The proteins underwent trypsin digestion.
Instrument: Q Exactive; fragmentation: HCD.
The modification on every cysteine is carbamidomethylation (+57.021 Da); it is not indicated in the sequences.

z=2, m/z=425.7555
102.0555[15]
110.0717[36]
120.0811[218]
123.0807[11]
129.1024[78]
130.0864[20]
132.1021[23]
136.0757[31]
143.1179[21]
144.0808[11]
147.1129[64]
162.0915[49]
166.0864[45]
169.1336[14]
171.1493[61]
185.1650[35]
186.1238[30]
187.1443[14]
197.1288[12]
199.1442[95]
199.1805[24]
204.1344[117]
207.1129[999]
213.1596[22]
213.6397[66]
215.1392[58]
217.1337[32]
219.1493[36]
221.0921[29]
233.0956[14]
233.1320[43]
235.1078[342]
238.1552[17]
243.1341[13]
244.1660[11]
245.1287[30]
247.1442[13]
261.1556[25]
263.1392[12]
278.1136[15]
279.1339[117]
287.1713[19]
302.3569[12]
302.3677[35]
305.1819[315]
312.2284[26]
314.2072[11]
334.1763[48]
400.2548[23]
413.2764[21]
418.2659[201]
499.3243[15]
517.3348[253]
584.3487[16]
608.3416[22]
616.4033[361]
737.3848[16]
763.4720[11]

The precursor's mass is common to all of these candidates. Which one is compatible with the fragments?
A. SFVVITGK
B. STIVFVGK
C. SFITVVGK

Answer: A (SFVVITGK).

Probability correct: 99%
Ions assigned: {"y1": 147.1129, "y2": 204.1344, "y3": 305.1819, "y4": 418.2659, "y5": 517.3348, "y6": 616.4033, "y7": 763.4720, "b2": 235.1078, "b3": 334.1763, "y1-H2O": 129.1024, "y1-NH3": 130.0864, "y2-H2O": 186.1238, "y3-H2O": 287.1713, "y4-H2O": 400.2548, "y5-H2O": 499.3243, "a2": 207.1129, "internal VV-CO": 171.1493, "internal VI-CO": 185.1650, "internal IT-CO": 187.1443, "internal IT-H2O": 197.1288, "internal VV": 199.1442, "internal VI": 213.1596, "internal IT": 215.1392, "internal FV-CO": 219.1493, "internal FV": 247.1442, "internal VVI": 312.2284, "internal VIT": 314.2072, "internal VVIT": 413.2764, "immonium F": 120.0811}